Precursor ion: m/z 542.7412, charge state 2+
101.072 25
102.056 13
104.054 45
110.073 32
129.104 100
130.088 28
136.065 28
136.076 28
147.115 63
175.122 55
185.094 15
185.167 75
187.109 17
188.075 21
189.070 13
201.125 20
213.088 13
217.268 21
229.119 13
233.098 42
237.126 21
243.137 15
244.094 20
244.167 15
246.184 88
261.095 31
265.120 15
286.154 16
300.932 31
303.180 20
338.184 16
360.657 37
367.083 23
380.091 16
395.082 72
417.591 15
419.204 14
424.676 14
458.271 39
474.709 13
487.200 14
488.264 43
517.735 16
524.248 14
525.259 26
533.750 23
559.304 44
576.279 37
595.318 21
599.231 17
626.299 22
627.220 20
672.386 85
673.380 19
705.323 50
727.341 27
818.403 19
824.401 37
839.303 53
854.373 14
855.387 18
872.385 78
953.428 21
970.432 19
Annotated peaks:
- 147.115: y(1)
- 246.184: y(2)
- 458.271: y(4)
- 595.318: y(5)
- 824.401: y(7)
- 953.428: y(8)
- 261.095: b(2)
- 627.220: b(5)
- 839.303: b(7)
- 129.104: y(1)-H2O
- 130.088: y(1)-NH3
- 233.098: a(2)
- 599.231: a(5)
- 533.750: precursor-H2O²⁺
- 102.056: imm. E
- 104.054: imm. M
- 110.073: imm. H
First choice: MENDHPDVK
Match confidence: 90%
Other contenders: -
Elemental formula: C44H69N13O17S | Theoretical neutral mass: 1083.4655 Da | Precursor error: +2.2 ppm | Matched intensity: 35% | Cleavages seen: 6 of 8 | Specificity: one end was not made by the enzyme | Residues whose order the peaks leave open: N3-D4, P6-D7

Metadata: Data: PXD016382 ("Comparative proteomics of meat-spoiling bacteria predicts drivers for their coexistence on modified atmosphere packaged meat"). Experimental condition: material: bacterial cells; medium: meat simulation medium; time: exponential growth phase. Digestion enzyme: trypsin. Spectra were acquired by HCD fragmentation; the instrument was Q Exactive HF-X.